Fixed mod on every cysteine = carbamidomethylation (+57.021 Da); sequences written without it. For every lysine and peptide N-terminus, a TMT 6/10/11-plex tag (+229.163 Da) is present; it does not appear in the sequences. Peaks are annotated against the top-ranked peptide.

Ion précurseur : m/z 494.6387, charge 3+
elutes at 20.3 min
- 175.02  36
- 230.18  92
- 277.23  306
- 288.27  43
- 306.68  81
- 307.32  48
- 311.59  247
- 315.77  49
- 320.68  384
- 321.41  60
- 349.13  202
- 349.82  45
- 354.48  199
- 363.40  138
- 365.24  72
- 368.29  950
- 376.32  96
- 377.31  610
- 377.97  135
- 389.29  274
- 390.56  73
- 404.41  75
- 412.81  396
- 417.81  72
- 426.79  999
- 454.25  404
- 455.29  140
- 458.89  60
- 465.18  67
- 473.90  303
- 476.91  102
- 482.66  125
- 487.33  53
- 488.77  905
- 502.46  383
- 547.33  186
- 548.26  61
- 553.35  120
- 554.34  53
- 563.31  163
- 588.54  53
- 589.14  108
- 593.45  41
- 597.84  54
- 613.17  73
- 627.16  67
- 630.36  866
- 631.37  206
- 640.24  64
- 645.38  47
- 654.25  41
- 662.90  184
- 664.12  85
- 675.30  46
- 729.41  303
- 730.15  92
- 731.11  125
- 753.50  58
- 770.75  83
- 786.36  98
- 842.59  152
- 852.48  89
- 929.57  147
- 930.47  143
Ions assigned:
175.02 y1
277.23 b3²⁺
288.27 y2
306.68 y5-H2O²⁺
315.77 y5²⁺
320.68 b4²⁺
365.24 y6²⁺
368.29 b5-H2O²⁺
377.31 b5²⁺
389.29 y3
417.81 b6-H2O²⁺
426.79 b6²⁺
454.25 b2
455.29 b2 13C
488.77 precursor-H2O³⁺
502.46 y4
547.33 b8²⁺
553.35 b3
554.34 b3 13C
597.84 b9²⁺
630.36 y5
631.37 y5 13C
640.24 b4
645.38 b10-H2O²⁺
729.41 y6
753.50 b5
842.59 y7
852.48 b6
929.57 y8
Assignment: SHVSLVQLTLR - 99%
Modifications: only the fixed ones | Molecular formula: C63[13C]4H117N18[15N]O18 | Share of listed intensity explained: 67% | Bond coverage: 9 of 10 | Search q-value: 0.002 | Source protein: Proliferating cell nuclear antigen (PCNA, P12004) | Residues: 43-53 | Observed mass: 1480.894 Da | Cleavage: one end was not made by the enzyme

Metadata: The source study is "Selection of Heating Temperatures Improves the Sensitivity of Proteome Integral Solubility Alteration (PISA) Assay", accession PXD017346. The sample was sourced from Homo sapiens. The sample: material: cell line lysate. Digested with trypsin. Recorded with CID fragmentation (instrument: Orbitrap Fusion). The fragment scans are low resolution (about ±0.5 m/z).